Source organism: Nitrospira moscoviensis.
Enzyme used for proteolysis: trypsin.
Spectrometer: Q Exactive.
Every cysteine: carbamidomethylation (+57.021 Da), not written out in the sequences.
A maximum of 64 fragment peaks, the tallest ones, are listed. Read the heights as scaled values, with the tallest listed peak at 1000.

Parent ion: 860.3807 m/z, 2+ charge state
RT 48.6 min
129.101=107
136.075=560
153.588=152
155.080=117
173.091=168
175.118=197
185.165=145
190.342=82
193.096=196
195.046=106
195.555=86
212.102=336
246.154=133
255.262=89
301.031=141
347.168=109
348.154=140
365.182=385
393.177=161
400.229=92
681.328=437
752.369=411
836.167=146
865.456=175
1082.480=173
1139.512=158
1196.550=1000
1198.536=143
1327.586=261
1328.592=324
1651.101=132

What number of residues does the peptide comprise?
A total of 17 residues.

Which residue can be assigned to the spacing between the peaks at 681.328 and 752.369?
A difference of 71.041 is observed; it matches alanine (A), residue mass 71.037.

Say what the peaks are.
y1+ 175.118; y2+ 246.154; y6+ 681.328; y7+ 752.369; y8+ 865.456; y11+ 1139.512; y12+ 1196.550; y13+ 1327.586; b2+ 173.091; b4+ 393.177; b2-H2O+ 155.080; b3-H2O+ 212.102; a4+ 365.182; Y immonium 136.075; y13+ isotope 1328.592

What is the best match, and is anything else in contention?
ATGYMGGGCLAGTNYAR
Match probability: 99%
Close rivals: nothing close

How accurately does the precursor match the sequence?
That is an error of -2.1 ppm, since the calculated m/z is 860.3825.